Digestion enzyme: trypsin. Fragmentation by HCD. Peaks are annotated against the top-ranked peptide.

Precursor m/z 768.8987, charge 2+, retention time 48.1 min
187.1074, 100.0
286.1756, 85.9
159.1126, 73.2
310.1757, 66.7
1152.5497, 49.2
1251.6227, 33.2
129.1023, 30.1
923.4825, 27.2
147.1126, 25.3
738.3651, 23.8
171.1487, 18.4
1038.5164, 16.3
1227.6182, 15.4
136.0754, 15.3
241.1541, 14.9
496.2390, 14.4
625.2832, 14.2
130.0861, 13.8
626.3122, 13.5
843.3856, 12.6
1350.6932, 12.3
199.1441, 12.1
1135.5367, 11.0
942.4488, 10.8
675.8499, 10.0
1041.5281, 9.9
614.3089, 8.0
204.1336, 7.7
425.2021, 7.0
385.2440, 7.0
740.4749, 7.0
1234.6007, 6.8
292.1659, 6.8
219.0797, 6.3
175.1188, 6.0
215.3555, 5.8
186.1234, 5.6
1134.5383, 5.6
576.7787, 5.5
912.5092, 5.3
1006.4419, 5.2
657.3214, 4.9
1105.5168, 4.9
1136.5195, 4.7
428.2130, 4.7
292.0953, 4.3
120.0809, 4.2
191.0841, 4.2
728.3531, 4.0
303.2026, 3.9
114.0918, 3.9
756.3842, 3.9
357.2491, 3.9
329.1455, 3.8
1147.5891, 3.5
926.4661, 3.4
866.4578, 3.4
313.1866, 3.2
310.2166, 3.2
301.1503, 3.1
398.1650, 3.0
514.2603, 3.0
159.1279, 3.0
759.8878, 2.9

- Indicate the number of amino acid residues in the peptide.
  Its length is 14 residues.

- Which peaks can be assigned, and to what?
  129.1023  y1-H2O
130.0861  y1-NH3
136.0754  immonium Y
147.1126  y1
159.1126  a2
171.1487  internal-VV-CO
186.1234  internal-GK
187.1074  b2
199.1441  internal-VV
286.1756  b3
292.1659  y2-H2O
301.1503  internal-DGK
310.1757  y2
313.1866  internal-VVN
329.1455  internal-VND
357.2491  a4
385.2440  b4
425.2021  y3
428.2130  internal-VVND
496.2390  y4
576.7787  y10++
614.3089  b6
625.2832  y5
626.3122  y11++
675.8499  y12++
738.3651  y6
759.8878  precursor-H2O++
866.4578  y7
912.5092  b9
923.4825  y8
1038.5164  y9
1134.5383  y10-H2O
1152.5497  y10
1227.6182  b12
1234.6007  y11-NH3
1251.6227  y11
1350.6932  y12

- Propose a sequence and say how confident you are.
  1) SVVVNDGKLEADYK (prob. 0.99)

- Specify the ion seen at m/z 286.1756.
  For m/z 286.1756, the assignment is b3: the first 3 residues (SVV), charge 1+.

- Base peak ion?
  m/z 187.1074 is assigned as b2, that is, the first 2 residues (SV), charge 1+.

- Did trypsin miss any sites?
  1, after K8.